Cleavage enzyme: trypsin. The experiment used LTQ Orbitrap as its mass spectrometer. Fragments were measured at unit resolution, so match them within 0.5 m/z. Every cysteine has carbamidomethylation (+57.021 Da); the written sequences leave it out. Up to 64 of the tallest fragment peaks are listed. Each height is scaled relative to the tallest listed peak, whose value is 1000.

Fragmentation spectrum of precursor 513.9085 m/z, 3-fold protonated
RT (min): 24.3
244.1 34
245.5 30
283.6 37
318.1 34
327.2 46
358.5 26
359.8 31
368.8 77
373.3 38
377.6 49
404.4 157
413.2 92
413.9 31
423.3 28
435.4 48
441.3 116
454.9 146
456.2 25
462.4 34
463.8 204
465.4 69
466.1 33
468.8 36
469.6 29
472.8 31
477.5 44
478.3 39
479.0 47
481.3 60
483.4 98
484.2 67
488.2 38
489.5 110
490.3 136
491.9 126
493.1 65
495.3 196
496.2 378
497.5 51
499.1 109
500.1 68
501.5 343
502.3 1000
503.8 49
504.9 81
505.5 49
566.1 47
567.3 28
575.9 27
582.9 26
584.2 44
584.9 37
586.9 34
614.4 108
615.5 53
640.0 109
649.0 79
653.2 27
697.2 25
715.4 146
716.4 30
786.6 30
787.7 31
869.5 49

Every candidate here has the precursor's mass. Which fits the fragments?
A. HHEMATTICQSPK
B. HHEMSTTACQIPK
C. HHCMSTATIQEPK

Pick C, HHCMSTATIQEPK. Count the b and y ions that match: 4 for A, 6 for B and 19 for C.

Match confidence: secure
Peaks accounted for:
244.1,y2
373.3,y3
404.4,b7-H2O++
413.2,b7++
454.9,b8-H2O++
463.8,b8++
501.5,y4
614.4,y5
615.5,y5 iso1
640.0,b11-H2O++
653.2,b5
715.4,y6
716.4,y6 iso1